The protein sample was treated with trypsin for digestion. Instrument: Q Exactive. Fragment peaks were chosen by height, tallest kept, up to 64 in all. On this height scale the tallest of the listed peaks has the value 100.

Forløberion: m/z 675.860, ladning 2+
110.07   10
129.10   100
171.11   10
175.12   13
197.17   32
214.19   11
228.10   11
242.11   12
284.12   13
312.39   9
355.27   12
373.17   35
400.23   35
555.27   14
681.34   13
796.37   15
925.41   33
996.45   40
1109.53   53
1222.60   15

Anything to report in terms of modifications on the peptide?
The answer is no.

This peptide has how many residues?
Its length is 13 residues.

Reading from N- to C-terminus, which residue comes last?
Residue: arginine (R).

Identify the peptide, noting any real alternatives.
{"KILAEDSGHPGAR": "firm"}

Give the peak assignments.
175.12 is y1; 400.23 is y4; 681.34 is y7; 796.37 is y8; 925.41 is y9; 996.45 is y10; 1109.53 is y11; 555.27 is y11++; 1222.60 is y12; 355.27 is b3; 214.19 is a2; 110.07 is H immonium